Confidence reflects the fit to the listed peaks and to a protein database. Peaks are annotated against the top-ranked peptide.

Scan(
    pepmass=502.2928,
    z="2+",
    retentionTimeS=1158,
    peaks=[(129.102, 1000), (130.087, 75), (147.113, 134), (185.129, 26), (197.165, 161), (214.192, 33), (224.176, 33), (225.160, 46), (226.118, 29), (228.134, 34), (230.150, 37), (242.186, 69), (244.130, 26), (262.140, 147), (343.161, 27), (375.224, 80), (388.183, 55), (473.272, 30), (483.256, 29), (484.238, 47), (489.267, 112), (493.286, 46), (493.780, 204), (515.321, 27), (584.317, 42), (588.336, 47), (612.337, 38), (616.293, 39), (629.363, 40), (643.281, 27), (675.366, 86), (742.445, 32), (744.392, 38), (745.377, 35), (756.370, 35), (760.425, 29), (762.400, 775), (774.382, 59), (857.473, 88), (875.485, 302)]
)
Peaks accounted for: 147.113 = y(1) +K; 262.140 = y(2) +D; 375.224 = y(3) +L; 489.267 = y(4) +N; 588.336 = y(5) +V; 675.366 = y(6) +S; 762.400 = y(7) +S; 875.485 = y(8) +I; 242.186 = b(2) +KI; 515.321 = b(5) +SSV; 629.363 = b(6) +N; 742.445 = b(7) +L; 857.473 = b(8) +D; 129.102 = y(1)-H2O; 130.087 = y(1)-NH3; 244.130 = y(2)-H2O; 744.392 = y(7)-H2O; 745.377 = y(7)-NH3; 224.176 = b(2)-H2O; 225.160 = b(2)-NH3; 612.337 = b(6)-NH3; 214.192 = a(2); 493.286 = precursor-H2O++; 493.780 = precursor-NH3++; 228.134 = NL internal; 343.161 = NLD internal; 388.183 = SSVN internal
Call: KISSVNLDK
How sure: 99%
Modified residues: none
Error: +0.1 ppm
Bond coverage: 8 of 8

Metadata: Recorded for this sample: run type: standard. The method of fragmentation was HCD. Origin: chemical peptide synthesis.